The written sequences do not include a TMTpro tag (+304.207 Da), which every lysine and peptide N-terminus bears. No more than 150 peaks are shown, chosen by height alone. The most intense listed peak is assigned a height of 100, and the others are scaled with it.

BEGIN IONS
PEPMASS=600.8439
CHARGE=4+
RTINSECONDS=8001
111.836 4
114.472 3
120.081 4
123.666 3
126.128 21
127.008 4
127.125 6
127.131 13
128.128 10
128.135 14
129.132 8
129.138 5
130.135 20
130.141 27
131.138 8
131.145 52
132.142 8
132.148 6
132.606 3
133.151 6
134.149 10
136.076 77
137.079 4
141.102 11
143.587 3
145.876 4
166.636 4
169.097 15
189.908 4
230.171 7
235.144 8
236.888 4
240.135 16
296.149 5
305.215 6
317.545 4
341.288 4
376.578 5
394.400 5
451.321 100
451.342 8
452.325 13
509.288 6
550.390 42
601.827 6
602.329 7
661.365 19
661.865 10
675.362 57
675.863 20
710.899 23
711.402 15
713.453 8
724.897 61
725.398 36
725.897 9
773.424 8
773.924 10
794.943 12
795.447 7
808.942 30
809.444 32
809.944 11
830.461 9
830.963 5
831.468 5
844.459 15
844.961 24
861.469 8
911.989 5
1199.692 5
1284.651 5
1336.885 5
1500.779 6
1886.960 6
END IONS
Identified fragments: 451.321 y1, 550.390 y2, 713.453 y3, 861.469 b5, 509.288 b6^2, 675.362 b9^2, 724.897 b10^2, 773.424 b11^2, 808.942 b12^2, 844.459 b13^2, 141.102 int PA-CO, 169.097 int PA, 240.135 int PAA, 120.081 imm(F), 136.076 imm(Y), 305.215 cleaved tag, 126.128 reporter, 127.125 reporter, 127.131 reporter, 128.128 reporter, 128.135 reporter, 129.132 reporter, 129.138 reporter, 130.135 reporter, 130.141 reporter, 131.138 reporter, 131.145 reporter, 132.142 reporter, 132.148 reporter, 133.151 reporter, 134.149 reporter, 137.079 imm(Y) 13C, 452.325 y1 13C, 675.863 b9^2 13C, 725.398 b10^2 13C, 725.897 b10^2 13C2, 773.924 b11^2 13C, 809.444 b12^2 13C, 809.944 b12^2 13C2, 844.961 b13^2 13C
Candidate: VEVNDRQGFVPAAYVK (confidence 0.99)
Explained intensity: 78%
Protein: Spectrin alpha chain, non-erythrocytic 1 (Sptan1, P16546)
Protein's organism: Mus musculus
Neutral mass: 2399.346 Da
Stretches of unproven order: V1-D5, Q7-F9

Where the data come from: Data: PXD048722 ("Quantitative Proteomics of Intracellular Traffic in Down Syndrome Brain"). Origin (species): Mus musculus. Sample details: strain: Ts65Dn x B6C3F1 offspring; material: cerebral cortex synaptic fraction; extract: Triton-insoluble synaptic fraction. The peptides come from proteins digested with trypsin. Instrument: Orbitrap Fusion.